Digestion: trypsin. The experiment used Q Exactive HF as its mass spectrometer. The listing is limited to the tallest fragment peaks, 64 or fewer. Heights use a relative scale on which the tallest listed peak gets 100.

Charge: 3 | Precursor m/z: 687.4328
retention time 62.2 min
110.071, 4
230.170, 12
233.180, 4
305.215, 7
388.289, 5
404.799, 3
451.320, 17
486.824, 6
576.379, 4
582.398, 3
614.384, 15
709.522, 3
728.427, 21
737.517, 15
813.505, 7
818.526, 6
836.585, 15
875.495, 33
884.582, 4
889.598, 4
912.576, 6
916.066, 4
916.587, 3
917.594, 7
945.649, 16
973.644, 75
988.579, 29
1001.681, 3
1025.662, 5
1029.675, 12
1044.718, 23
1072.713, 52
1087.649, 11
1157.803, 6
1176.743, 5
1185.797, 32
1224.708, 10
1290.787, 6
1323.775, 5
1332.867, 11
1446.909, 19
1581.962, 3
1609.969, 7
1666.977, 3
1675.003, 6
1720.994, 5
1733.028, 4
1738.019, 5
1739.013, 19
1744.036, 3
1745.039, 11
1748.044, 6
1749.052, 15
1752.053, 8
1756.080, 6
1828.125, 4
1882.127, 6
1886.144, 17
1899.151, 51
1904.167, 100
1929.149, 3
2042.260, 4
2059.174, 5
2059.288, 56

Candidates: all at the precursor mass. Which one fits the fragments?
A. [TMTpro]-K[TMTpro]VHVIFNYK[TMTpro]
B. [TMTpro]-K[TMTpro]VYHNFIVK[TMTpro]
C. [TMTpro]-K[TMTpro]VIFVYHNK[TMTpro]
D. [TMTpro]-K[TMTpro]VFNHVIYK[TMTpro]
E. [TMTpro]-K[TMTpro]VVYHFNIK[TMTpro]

A fits best.

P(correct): 99%
Fragment annotation:
451.320,y1
614.384,y2
728.427,y3
875.495,y4
988.579,y5
1087.649,y6
1224.708,y7
1323.775,y8
737.517,b1
836.585,b2
973.644,b3
1072.713,b4
1185.797,b5
1332.867,b6
1446.909,b7
1609.969,b8
709.522,a1
945.649,a3
1044.718,a4
1157.803,a5
110.071,imm(H)
305.215,intact tag